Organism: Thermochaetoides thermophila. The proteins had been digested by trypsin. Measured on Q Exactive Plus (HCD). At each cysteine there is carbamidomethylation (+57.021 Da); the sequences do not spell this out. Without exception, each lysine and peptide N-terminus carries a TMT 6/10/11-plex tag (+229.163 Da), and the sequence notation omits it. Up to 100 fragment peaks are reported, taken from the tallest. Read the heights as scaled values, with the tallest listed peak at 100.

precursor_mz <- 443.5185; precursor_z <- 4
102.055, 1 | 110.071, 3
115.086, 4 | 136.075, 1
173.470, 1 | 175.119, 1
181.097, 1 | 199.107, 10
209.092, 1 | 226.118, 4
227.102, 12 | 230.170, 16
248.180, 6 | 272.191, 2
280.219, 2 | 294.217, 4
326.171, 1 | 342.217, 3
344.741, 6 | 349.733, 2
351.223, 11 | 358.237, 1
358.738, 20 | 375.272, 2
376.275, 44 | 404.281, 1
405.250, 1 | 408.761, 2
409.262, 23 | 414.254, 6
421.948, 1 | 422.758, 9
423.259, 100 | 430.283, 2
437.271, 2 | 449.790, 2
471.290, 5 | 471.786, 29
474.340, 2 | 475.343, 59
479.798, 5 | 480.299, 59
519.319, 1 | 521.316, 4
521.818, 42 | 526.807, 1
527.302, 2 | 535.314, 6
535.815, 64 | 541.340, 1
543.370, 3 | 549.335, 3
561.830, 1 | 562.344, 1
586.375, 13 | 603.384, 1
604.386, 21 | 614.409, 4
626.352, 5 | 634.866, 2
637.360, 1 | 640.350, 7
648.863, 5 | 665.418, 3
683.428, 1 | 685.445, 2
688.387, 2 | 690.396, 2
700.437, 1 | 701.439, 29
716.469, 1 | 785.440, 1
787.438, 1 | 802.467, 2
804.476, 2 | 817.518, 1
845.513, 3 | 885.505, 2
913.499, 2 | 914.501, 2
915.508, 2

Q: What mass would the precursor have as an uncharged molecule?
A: Neutral mass: 1770.045 Da; formula: (m/z − 1.00728) × 4.

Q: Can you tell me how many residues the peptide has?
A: It has 9 residues.

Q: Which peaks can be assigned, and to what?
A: 102.055: E immonium, 199.107: int EP-28, 209.092: int EP-18, 226.118: int PQ, 227.102: int EP, 230.170: tag ion, 294.217: b1^2, 326.171: int PEV, 342.217: y4-18^2, 349.733: b2-18^2, 351.223: y4^2, 358.738: b2^2, 376.275: y1, 414.254: b3-18^2, 423.259: b3^2, 471.786: b4^2, 475.343: y2, 526.807: b5-18^2, 527.302: b5-17^2, 535.815: b5^2, 586.375: y3-18, 604.386: y3, 640.350: b7-17^2, 648.863: b7^2, 683.428: y4-18, 701.439: y4, 716.469: b2, 817.518: a3, 845.513: b3

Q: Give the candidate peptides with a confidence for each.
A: KEEPQPEVK [0.99]

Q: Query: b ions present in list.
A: b1, b2, b3, b4, b5 and b7.

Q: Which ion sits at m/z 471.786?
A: mz=471.786; ion=b4^2; description=the first 4 residues (KEEP), charge 2+

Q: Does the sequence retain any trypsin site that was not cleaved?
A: Cleavage was missed after K1, for a total of 1.